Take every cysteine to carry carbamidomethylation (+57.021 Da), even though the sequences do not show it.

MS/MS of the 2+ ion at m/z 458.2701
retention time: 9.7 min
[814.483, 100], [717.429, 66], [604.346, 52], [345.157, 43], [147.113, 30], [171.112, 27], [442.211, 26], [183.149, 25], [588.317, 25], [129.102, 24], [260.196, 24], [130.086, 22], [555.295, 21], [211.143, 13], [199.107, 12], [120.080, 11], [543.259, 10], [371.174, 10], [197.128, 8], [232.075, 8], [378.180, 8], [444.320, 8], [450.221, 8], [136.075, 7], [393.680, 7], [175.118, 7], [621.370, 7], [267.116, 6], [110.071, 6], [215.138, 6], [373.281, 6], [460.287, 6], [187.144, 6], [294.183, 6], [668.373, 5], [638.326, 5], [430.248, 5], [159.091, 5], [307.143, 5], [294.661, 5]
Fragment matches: 147.113 y1 +K; 260.196 y2 +L; 373.281 y3 +I; 444.320 y4 +A; 604.346 y5 +C; 717.429 y6 +L; 814.483 y7 +P; 199.107 b2 +TP; 543.259 b5 +LCA; 129.102 y1-H2O; 130.086 y1-NH3; 294.183 b3-H2O; 638.326 b6-H2O; 171.112 a2; 183.149 internal-PL-CO; 211.143 internal-PL; 232.075 internal-CA; 345.157 internal-LCA; 371.174 internal-PLC; 442.211 internal-PLCA; 555.295 internal-PLCAI
Best hit: TPLCAILK - 99%
Modifications: only the fixed ones
Molecular formula: C41H74N10O11S
Observed mass: 914.526 Da

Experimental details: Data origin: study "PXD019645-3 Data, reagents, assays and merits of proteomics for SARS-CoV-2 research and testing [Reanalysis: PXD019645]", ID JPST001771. The sample: material: cells. Proteins were proteolysed with trypsin. Tandem mass spectra were obtained on Orbitrap Fusion Lumos.